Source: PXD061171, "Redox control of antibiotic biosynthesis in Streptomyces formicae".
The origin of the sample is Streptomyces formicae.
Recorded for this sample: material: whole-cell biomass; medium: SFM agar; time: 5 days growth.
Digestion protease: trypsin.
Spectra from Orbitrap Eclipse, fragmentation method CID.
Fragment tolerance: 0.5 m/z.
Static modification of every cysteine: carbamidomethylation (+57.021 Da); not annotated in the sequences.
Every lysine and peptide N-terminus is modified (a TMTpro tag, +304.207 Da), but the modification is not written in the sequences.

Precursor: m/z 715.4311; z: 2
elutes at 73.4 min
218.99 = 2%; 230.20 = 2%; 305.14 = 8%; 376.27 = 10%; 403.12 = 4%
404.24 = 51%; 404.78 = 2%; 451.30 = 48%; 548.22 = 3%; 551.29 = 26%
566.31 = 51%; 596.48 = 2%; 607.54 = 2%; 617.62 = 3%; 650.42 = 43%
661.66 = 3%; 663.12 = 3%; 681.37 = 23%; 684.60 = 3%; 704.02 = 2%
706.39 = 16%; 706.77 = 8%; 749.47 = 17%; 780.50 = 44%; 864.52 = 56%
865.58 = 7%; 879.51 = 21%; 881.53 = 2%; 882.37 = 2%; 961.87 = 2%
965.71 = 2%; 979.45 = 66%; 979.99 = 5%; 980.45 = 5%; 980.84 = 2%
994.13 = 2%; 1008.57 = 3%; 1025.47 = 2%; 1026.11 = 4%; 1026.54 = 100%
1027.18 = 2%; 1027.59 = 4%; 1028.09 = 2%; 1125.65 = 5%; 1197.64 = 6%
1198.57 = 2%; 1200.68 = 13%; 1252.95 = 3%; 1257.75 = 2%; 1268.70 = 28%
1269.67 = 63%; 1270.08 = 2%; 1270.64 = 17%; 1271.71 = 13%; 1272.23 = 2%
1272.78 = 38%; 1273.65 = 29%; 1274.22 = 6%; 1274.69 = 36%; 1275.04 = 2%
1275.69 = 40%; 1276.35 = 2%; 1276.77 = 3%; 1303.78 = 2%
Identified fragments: {"451.30": "y1 +K", "566.31": "y2 +D", "681.37": "y3 +D", "780.50": "y4 +V", "879.51": "y5 +V", "1026.54": "y6 +F", "404.24": "b1 +V", "551.29": "b2 +F", "650.42": "b3 +V", "749.47": "b4 +V", "864.52": "b5 +D", "979.45": "b6 +D", "548.22": "y2-H2O", "1008.57": "y6-H2O", "376.27": "a1", "706.39": "prec-H2O^2", "865.58": "b5+i"}
Candidates: {"VFVVDDK": 0.99}
Formula: C54[13C]14H110N10[15N]4O18
Mass error: +0.2 ppm
Bonds covered: 6 of 6
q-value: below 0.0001
Measured neutral mass: 1428.848 Da
Stretches of unproven order: none